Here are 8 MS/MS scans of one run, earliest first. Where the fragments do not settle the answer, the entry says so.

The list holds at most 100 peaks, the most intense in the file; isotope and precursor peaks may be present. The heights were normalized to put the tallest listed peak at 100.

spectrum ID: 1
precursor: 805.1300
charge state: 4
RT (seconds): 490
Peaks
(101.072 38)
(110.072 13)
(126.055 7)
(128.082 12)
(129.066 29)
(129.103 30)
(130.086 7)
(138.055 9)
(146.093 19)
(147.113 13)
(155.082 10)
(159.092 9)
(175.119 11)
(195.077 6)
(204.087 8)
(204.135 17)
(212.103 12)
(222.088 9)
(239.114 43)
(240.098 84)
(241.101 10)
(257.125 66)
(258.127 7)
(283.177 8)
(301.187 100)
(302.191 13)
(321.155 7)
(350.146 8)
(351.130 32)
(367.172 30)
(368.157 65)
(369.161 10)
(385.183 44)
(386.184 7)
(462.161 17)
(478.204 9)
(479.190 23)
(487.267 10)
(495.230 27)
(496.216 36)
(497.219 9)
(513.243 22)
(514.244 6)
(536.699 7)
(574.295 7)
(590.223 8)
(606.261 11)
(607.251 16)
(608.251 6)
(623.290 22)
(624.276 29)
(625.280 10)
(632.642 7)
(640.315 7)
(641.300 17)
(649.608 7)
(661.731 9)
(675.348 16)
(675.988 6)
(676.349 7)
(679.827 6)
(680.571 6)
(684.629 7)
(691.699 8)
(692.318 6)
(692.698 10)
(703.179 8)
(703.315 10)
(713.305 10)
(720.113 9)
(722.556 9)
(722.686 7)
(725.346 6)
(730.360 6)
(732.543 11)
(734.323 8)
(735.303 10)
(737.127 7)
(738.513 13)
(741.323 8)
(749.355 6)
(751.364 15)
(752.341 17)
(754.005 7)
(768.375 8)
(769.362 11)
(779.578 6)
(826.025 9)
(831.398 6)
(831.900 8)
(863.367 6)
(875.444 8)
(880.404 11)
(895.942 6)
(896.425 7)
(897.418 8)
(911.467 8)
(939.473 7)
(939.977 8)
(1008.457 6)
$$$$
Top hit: QQQQQQQQQQQQQQQQ(+0.98)QQHVTSWPGK
Certainty: speculative
Also possible: QQQQQQQQQQQQQQQ(+0.98)QQQHVTSWPGK [speculative]; QQQQQQQQQQQQQQQQQ(+0.98)QHVTSWPGK [speculative]; QQQQQQQQQQQQQQ(+0.98)QQQQHVTSWPGK [speculative]
The doubt is over which residue is modified.
Measured neutral mass: 3216.491 Da
Fragment assignments for the first candidate: 301.187 y3, 240.098 b2-NH3, 257.125 b2, 368.157 b3-NH3, 385.183 b3, 239.114 b2-H2O, 101.072 a1, 496.216 b4-NH3, 129.103 y1-H2O, 367.172 b3-H2O, 624.276 b5-NH3, 495.230 b4-H2O, 513.243 b4, 623.290 b5-H2O, 204.135 y2, 641.300 b5, 675.348 y6, 302.191 y3 isotope, 147.113 y1, 110.072 imm H, 769.362 b6, 369.161 b3-NH3 isotope, 241.101 b2-NH3 isotope, 487.267 y4, 155.082 PG internal, 625.280 b5-NH3 isotope, 497.219 b4-NH3 isotope, 159.092 imm W, 283.177 y3-H2O, 911.467 y8, 831.900 y14-H2O++, 897.418 b7, 130.086 y1-NH3, 258.127 b2 isotope, 676.349 y6 isotope, 574.295 y5, 896.425 y15-NH3++, 386.184 b3 isotope, 514.244 b4 isotope, 1008.457 b8-NH3

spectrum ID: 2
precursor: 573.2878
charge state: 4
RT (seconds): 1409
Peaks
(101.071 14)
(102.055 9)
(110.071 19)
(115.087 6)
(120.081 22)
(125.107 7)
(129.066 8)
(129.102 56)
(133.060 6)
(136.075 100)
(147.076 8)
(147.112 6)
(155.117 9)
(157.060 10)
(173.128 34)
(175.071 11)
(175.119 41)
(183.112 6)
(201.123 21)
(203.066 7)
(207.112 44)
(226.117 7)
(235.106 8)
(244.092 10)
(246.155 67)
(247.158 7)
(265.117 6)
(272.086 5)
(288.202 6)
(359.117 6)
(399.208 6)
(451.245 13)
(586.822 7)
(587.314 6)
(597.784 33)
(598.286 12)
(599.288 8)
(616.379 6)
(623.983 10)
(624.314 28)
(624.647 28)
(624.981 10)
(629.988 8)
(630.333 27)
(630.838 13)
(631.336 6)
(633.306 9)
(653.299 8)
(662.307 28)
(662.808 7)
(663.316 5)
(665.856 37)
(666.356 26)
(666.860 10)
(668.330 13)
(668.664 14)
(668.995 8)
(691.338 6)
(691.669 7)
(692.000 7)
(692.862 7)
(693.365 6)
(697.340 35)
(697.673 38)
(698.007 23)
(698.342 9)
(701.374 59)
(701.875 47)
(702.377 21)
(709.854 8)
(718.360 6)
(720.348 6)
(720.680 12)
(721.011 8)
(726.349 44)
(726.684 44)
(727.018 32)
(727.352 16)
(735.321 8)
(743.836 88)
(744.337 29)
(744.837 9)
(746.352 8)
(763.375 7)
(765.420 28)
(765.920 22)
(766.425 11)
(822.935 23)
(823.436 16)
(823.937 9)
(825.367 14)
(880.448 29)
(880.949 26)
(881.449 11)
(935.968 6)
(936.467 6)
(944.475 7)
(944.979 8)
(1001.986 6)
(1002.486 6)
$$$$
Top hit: LSSDQN(+0.98)DKAASAAREELKEAR
Certainty: good
Measured neutral mass: 2289.122 Da
Fragment assignments: 246.155 y2, 701.374 y13++, 701.875 y13++ isotope, 726.684 y20+++ isotope, 726.349 y20+++, 175.119 y1, 697.673 y19+++ isotope, 665.856 y12++, 697.340 y19+++, 173.128 a2, 727.018 y20+++ 2nd isotope, 880.448 y16++, 765.420 y14++, 630.333 y11++, 666.356 y12++ isotope, 880.949 y16++ isotope, 822.935 y15++, 698.007 y19+++ 2nd isotope, 765.920 y14++ isotope, 702.377 y13++ 2nd isotope, 201.123 b2, 727.352 y20+++ 3rd isotope, 823.436 y15++ isotope, 101.071 imm Q, 668.664 y18+++ isotope, 668.330 y18+++, 630.838 y11++ isotope, 766.425 y14++ 2nd isotope, 175.071 SS internal, 881.449 y16++ 2nd isotope, 244.092 DQ internal, 666.860 y12++ 2nd isotope, 157.060 SS-H2O internal, 698.342 y19+++ 3rd isotope, 102.055 imm E, 823.937 y15++ 2nd isotope, 147.076 SS-CO internal, 668.995 y18+++ 2nd isotope, 629.988 y17+++, 944.979 y17++ isotope, 247.158 y2 isotope, 203.066 SD internal, 944.475 y17++, 586.822 y10++, 692.862 y13-NH3++, 183.112 b2-H2O, 935.968 y17-NH3++, 1002.486 y18++ isotope, 359.117 DQN(+0.98) internal, 616.379 y5, 631.336 y11++ 2nd isotope, 1001.986 y18++, 693.365 y13-NH3++ isotope, 936.467 y17-NH3++ isotope

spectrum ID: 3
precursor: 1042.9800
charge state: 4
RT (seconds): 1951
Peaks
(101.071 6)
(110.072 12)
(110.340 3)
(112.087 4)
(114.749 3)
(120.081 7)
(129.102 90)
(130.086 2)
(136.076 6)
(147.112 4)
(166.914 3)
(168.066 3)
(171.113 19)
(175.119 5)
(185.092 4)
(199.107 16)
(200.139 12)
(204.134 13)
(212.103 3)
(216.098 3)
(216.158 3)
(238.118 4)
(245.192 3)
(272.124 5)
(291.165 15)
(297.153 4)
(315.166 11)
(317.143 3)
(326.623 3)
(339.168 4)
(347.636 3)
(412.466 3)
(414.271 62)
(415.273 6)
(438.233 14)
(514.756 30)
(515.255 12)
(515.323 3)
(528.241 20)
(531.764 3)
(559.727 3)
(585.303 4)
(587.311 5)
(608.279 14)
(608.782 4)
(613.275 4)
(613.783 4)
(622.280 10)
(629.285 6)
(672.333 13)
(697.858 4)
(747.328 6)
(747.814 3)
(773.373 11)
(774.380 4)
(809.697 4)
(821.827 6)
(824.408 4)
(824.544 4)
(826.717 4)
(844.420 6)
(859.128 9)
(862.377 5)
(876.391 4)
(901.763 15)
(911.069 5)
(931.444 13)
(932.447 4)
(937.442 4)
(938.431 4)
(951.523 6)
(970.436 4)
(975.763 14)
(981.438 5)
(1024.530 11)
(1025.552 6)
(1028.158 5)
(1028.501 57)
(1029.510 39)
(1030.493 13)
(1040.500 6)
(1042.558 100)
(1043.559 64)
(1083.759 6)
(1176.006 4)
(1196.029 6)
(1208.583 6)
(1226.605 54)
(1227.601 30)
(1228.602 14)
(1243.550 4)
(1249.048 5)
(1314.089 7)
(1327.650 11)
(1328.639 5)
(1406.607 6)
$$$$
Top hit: AKDSGKSEESSHYSTEKESEKTAESQ(+0.98)TPTPSATSFFSGK
Certainty: tentative
Also possible: AKDSGKSEESSHYSTEKESEKTAESQTPTPSATSFFSGK with an M+1 precursor [tentative]
Deamidation and a 13C precursor both add about 1 Da.
Measured neutral mass: 4167.891 Da
Fragment assignments for the first candidate: 129.102 y1-H2O, 1028.501 y10, 1226.605 y12, 1029.510 y10 isotope, 1227.601 y12 isotope, 514.756 y10++, 171.113 TP-CO internal, 199.107 TP internal, 291.165 y3, 438.233 y4, 1228.602 y12 2nd isotope, 204.134 y2, 931.444 y9, 672.333 y6, 200.139 b2, 515.255 y10++ isotope, 110.072 imm H, 773.373 y7, 1327.650 y13, 315.166 b3, 622.280 b12++, 120.081 imm F, 747.328 b14++, 844.420 y8, 1208.583 y12-H2O, 136.076 imm Y, 1406.607 b13, 587.311 b6, 862.377 b16++, 1243.550 b12, 932.447 y9 isotope, 585.303 y5, 147.112 y1, 774.380 y7 isotope, 185.092 PS internal, 613.275 b12-H2O++, 297.153 b3-H2O, 130.086 y1-NH3

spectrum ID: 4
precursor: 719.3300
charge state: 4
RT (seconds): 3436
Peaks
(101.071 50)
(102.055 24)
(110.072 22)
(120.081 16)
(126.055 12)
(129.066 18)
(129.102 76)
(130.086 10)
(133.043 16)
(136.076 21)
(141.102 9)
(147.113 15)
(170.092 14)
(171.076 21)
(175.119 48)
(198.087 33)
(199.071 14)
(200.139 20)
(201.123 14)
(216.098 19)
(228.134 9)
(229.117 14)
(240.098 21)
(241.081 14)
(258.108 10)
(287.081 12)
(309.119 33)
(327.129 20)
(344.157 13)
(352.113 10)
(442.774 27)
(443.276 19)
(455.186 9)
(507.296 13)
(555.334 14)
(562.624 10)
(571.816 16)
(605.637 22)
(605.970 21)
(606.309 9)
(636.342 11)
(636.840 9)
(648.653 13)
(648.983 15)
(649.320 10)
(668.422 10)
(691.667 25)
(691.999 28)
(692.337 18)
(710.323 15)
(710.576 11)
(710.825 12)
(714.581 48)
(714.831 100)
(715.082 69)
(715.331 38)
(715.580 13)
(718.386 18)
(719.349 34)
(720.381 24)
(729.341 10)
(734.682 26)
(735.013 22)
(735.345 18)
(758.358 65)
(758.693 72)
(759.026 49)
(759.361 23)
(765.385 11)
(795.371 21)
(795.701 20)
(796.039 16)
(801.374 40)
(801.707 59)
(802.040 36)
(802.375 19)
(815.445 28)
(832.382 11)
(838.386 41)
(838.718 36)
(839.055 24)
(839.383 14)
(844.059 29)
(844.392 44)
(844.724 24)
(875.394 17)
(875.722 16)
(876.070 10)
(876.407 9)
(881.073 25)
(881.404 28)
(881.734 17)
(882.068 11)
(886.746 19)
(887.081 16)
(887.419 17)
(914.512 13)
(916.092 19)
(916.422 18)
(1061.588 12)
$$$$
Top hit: QSQQ(+0.98)EAEEEEREEEEEAQIIQRR
Certainty: good
Also possible: QSQQEAEEEEREEEEEAQIIQRR with an M+1 precursor [speculative]
Deamidation and a 13C precursor both add about 1 Da.
Measured neutral mass: 2873.291 Da
Fragment assignments for the first candidate: 714.831 p-H2O++++, 758.693 y18+++ isotope, 715.082 p-NH3++++, 758.358 y18+++, 801.707 y19+++ isotope, 101.071 a1, 759.026 y18+++ 2nd isotope, 175.119 y1, 801.374 y19+++, 715.331 p-NH3++++ isotope, 802.040 y19+++ 2nd isotope, 198.087 b2-H2O, 691.999 y16+++ isotope, 442.774 y7++, 734.682 y17+++, 691.667 y16+++, 102.055 imm E, 759.361 y18+++ 3rd isotope, 605.637 y14+++, 735.013 y17+++ isotope, 605.970 y14+++ isotope, 327.129 b3-NH3, 443.276 y7++ isotope, 916.092 y22+++, 802.375 y19+++ 3rd isotope, 216.098 b2, 692.337 y16+++ 2nd isotope, 916.422 y22+++ isotope, 735.345 y17+++ 2nd isotope, 571.816 y9++, 648.983 y15+++ isotope, 199.071 b2-NH3, 555.334 y4-NH3, 648.653 y15+++, 715.580 p-NH3++++ 2nd isotope, 344.157 b3, 507.296 y8++, 636.342 y10++, 765.385 y12++, 562.624 y13+++, 649.320 y15+++ 2nd isotope, 668.422 y5-NH3, 258.108 QQ(+0.98) internal, 636.840 y10++ isotope, 455.186 b4-H2O, 606.309 y14+++ 2nd isotope

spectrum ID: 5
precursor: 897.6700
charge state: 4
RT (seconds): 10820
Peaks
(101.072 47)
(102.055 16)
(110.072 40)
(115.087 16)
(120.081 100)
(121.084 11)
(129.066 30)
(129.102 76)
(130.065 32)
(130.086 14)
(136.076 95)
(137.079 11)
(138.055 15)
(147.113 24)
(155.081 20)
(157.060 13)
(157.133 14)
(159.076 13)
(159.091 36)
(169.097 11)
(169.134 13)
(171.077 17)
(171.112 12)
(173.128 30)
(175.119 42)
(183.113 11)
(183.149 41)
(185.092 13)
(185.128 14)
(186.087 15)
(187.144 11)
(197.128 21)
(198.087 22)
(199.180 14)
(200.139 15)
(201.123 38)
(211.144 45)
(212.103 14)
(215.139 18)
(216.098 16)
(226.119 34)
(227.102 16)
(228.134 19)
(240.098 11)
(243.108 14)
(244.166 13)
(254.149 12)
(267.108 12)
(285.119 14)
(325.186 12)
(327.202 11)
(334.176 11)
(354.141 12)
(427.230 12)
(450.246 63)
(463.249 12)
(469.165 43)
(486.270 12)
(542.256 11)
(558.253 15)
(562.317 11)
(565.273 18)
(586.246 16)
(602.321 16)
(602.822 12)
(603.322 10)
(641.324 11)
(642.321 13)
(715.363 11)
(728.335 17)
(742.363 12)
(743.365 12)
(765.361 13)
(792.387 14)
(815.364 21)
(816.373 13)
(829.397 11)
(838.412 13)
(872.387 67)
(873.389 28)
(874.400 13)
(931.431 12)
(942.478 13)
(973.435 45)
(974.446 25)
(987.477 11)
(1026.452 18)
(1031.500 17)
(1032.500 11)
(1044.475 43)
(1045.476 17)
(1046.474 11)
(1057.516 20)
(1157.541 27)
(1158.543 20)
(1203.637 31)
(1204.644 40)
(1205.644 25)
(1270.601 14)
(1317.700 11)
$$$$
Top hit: EGGQDVPSNKDVTSLDWNSEGTLLATGSYDGFAR with an M+1 precursor
Certainty: fair
Measured neutral mass: 3586.651 Da (M+1 peak)
Fragment assignments: 120.081 imm F, 136.076 imm Y, 872.387 y8, 450.246 y4, 101.072 imm Q, 973.435 y9, 469.165 b5-H2O, 1044.475 y10, 175.119 y1, 159.091 imm W, 873.389 y8 isotope, 974.446 y9 isotope, 815.364 y7, 1026.452 y10-H2O, 565.273 y5, 1045.476 y10 isotope, 728.335 y6, 216.098 a3, 586.246 b6, 102.055 a1, 558.253 a6, 243.108 GGQ internal, 159.076 a2, 816.373 y7 isotope, 874.400 y8 2nd isotope, 354.141 b4-H2O, 427.230 PSNK internal, 137.079 imm Y isotope, 542.256 PSNKD internal, 121.084 imm F isotope, 1046.474 y10 2nd isotope, 641.324 PSNKDV internal

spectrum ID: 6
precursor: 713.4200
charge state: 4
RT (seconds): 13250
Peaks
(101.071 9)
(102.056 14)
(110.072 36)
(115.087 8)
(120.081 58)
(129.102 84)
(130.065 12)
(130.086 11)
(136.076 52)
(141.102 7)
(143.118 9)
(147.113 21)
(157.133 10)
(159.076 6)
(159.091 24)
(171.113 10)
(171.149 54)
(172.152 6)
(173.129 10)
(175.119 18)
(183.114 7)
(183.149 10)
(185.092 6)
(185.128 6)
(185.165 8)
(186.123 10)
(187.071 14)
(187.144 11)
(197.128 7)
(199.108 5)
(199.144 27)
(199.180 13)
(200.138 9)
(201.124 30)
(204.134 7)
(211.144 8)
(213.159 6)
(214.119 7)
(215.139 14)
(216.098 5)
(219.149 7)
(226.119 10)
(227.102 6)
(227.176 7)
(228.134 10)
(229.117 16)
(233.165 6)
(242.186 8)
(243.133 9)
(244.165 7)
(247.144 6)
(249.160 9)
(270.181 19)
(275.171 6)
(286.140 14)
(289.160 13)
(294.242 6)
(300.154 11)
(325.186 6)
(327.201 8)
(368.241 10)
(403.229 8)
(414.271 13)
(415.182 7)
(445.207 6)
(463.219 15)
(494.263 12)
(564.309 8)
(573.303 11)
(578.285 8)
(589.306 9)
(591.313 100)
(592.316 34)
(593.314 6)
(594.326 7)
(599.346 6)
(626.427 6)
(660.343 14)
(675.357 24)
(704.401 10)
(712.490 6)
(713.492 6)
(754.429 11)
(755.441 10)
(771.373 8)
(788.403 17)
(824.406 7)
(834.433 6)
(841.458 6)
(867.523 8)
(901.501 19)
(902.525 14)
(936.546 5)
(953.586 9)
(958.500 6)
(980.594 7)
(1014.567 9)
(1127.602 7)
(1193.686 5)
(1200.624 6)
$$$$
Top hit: VVALKITNNIN(+0.98)VLIKDLFHIPPSYK
Certainty: tentative
Also possible: VVALKITNNINVLIKDLFHIPPSYK with an M+1 precursor [speculative]; VVALKITNN(+0.98)INVLIKDLFHIPPSYK [speculative]; VVALKITN(+0.98)NINVLIKDLFHIPPSYK [speculative]
Measured neutral mass: 2849.651 Da
Fragment assignments for the first candidate: 591.313 y5, 129.102 y1-H2O, 120.081 imm F, 171.149 a2, 136.076 imm Y, 110.072 imm H, 592.316 y5 isotope, 199.144 b2, 147.113 y1, 270.181 b3, 494.263 y4, 573.303 y5-H2O, 130.086 y1-NH3, 704.401 y6, 953.586 b9, 242.186 a3, 445.207 PPSY internal, 593.314 y5 2nd isotope, 172.152 a2 isotope, 841.458 y7, 199.108 y3++, 936.546 b9-NH3

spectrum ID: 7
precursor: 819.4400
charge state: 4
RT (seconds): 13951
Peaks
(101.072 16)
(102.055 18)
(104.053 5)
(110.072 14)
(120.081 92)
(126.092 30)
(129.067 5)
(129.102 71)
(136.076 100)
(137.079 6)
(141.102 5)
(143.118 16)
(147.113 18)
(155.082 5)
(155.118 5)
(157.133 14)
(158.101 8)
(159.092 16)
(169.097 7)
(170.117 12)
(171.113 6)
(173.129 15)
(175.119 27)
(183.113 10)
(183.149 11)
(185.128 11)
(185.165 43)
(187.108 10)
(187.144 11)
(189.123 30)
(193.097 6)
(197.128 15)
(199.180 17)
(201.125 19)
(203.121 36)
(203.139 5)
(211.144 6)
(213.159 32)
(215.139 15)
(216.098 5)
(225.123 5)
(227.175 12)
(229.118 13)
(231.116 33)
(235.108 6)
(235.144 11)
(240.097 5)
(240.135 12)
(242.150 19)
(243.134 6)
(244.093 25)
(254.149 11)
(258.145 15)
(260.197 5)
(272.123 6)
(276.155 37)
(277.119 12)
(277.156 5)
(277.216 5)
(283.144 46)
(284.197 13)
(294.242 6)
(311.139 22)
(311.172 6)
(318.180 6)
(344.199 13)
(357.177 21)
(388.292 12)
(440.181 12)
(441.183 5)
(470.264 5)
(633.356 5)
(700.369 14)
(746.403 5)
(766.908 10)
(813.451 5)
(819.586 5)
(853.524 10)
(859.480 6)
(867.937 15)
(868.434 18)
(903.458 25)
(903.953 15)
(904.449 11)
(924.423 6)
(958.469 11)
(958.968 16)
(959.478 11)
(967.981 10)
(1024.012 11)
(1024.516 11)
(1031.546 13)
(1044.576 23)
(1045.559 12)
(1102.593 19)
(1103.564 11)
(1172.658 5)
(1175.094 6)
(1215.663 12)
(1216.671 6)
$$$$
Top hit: MVILQDLLSTLIQASDSSWKGQLNEDKLK with an M+1 precursor
Certainty: fair
Also possible: MVILQDLLSTLIQ(+0.98)ASDSSWKGQLNEDKLK [speculative]
Deamidation and a 13C precursor both add about 1 Da.
Measured neutral mass: 3273.731 Da (M+1 peak)
Fragment assignments for the first candidate: 129.102 y1-H2O, 203.121 a2, 231.116 b2, 903.458 y16++, 1044.576 y9, 868.434 y15++ isotope, 102.055 imm E, 147.113 y1, 958.968 y17-NH3++, 159.092 imm W, 101.072 imm Q, 903.953 y16++ isotope, 867.937 y15++, 700.369 b6, 344.199 b3, 388.292 y3, 1024.516 y18++ isotope, 1024.012 y18++, 904.449 y16++ 2nd isotope, 959.478 y17-NH3++ isotope, 958.469 y17-H2O++, 766.908 y13++, 859.480 y7, 813.451 b7, 104.053 imm M, 746.403 y6, 1172.658 y10, 260.197 y2

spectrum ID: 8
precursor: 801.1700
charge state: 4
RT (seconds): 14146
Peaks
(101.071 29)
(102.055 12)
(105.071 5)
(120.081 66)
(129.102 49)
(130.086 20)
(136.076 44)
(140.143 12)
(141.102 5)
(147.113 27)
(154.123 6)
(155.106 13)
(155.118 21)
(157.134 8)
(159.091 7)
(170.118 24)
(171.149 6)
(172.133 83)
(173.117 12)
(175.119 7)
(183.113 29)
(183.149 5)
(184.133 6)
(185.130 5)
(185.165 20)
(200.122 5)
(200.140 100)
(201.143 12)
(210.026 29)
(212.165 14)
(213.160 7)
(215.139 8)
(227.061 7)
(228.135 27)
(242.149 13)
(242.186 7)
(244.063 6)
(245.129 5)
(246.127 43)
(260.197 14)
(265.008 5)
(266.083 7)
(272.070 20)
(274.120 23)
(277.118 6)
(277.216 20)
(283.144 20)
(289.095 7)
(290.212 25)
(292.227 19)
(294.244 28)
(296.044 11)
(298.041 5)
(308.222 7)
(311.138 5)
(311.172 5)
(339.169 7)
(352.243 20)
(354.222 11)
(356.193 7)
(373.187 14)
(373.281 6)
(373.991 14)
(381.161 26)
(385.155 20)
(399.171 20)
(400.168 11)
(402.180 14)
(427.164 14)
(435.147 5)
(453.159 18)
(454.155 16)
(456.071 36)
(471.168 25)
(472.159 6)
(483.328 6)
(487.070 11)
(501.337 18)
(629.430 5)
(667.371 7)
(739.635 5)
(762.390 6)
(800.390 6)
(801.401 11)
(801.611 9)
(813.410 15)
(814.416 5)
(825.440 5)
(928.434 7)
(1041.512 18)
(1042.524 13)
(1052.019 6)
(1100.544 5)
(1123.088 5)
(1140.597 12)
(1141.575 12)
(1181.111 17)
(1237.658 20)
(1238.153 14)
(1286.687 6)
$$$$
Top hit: NLQC(+57.02)LVIDEADRILDVGFEEELKQIIK with an M+1 precursor
Certainty: fair
Also possible: NLQ(+0.98)C(+57.02)LVIDEADRILDVGFEEELKQIIK [speculative]
Deamidation and a 13C precursor both add about 1 Da.
Measured neutral mass: 3200.651 Da (M+1 peak)
Fragment assignments for the first candidate: 200.140 a2, 120.081 imm F, 129.102 y1-H2O, 101.071 imm Q, 228.135 b2, 147.113 y1, 130.086 y1-NH3, 501.337 y4, 260.197 y2, 402.180 LQC(+57.02) internal, 201.143 a2 isotope, 102.055 imm E, 339.169 b3-NH3, 356.193 b3, 667.371 y11++, 242.186 y2-H2O, 1286.687 y22++, 373.281 y3, 762.390 b13-NH3++, 483.328 y4-H2O, 629.430 y5, 1123.088 y19++

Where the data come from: The sample was prepared from Homo sapiens. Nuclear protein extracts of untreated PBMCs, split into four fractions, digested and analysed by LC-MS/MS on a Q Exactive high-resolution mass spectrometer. Sample details: material: peripheral blood mononuclear cells; treatment: untreated control; extract: nuclear proteins; method: Q Exactive LC-MS/MS. Digestion protease: trypsin. Fragmentation was done with HCD.